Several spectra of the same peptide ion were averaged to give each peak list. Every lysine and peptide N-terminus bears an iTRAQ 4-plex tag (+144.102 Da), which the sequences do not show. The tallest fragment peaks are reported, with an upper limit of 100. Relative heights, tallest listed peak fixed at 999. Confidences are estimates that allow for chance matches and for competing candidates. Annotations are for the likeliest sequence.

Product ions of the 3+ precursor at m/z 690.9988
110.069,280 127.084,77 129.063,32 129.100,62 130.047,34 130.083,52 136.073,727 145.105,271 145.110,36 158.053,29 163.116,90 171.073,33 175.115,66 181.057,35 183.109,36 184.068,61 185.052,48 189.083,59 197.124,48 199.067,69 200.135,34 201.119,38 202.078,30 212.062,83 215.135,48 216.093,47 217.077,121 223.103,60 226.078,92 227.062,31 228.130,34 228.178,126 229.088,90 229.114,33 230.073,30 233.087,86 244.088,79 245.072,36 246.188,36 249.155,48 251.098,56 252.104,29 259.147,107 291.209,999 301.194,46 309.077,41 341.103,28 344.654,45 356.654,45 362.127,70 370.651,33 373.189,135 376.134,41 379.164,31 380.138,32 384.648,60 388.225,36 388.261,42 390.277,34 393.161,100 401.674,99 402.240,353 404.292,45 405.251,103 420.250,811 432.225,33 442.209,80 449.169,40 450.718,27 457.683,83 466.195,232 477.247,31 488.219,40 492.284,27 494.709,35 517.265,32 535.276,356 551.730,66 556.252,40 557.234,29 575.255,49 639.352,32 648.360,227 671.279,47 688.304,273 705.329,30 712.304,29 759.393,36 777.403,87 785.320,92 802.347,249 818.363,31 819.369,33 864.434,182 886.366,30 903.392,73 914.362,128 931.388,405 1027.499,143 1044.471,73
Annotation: y_1 +K at 291.21, y_2 +E at 420.25, y_3 +D at 535.28, y_4 +L at 648.36, y_5 +E at 777.40, y_6 +S at 864.43, y_7 +Y at 1027.50, b_1 +N at 259.15, b_2 +N at 373.19, b_5 +SNN at 688.30, b_6 +N at 802.35, b_7 +E at 931.39, b_8 +I at 1044.47, y_2-H2O at 402.24, y_3-H2O at 517.27, y_5-H2O at 759.39, b_3-H2O at 442.21, b_4-H2O at 556.25, b_4-NH3 at 557.23, b_5-NH3 at 671.28, b_6-NH3 at 785.32, b_7-NH3 at 914.36, a_3 at 432.23, a_7 at 903.39, internal NS-H2O at 184.07, internal SE-CO at 189.08, internal SE-H2O at 199.07, internal LD-CO at 201.12, internal NS at 202.08, internal NE-CO at 216.09, internal SE at 217.08, internal YS-CO at 223.10, internal NE-H2O at 226.08, internal DE-H2O at 227.06, internal NN at 229.09, internal LD at 229.11, internal YS-H2O at 233.09, internal NE at 244.09, internal DE at 245.07, internal YS at 251.10, internal YSE-H2O at 362.13, internal YSE at 380.14, Imm-Y at 136.07, whole tag at 145.11
Plausible peptides:
1. NNSNNNEIYSELDEK | 0.99
PTMs: only the fixed ones; Elemental formula: C80[13C]6H135N23[15N]2O34; Theoretical neutral mass: 2069.9745 Da; Bond coverage: 12 of 14; Stretches of unproven order: S3-N5

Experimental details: The sample under study is from Plasmodium falciparum. Note that fragmentation was by HCD.